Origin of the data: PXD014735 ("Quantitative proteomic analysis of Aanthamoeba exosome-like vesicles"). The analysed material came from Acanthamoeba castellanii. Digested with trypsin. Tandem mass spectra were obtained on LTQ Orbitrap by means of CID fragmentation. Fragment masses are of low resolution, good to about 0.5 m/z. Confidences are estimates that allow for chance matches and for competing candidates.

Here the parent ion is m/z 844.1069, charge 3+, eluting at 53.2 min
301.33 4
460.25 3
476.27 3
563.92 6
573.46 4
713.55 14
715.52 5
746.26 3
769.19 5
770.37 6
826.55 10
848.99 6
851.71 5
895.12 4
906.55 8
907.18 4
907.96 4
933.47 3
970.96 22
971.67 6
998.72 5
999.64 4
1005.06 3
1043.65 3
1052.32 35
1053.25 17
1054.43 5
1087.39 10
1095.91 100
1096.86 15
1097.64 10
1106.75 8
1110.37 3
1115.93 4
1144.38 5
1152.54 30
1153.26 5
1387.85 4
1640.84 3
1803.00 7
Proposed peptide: AGVLSYEDGVDAVQKPWPAFVPGK
Estimated confidence: high, 90%
Alternatives: none close
Mods: none; Formula: C118H176N28O34; Calculated mass: 2529.2904 Da; Mass error: +3.4 ppm; Intensity explained: 59%; Backbone bonds with an ion: 9 of 23; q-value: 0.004; Organism: Acanthamoeba castellanii; Specificity: one end was not made by the enzyme
Peak assignments: 301.33 y3, 563.92 y10++, 573.46 b6-H2O, 715.52 y7, 770.37 y14++, 970.96 y18++, 998.72 y9, 999.64 y9 13C, 1052.32 y19++, 1095.91 y20++, 1106.75 b11 or b21-H2O++, 1115.93 b21++, 1152.54 y21++, 1387.85 b14-NH3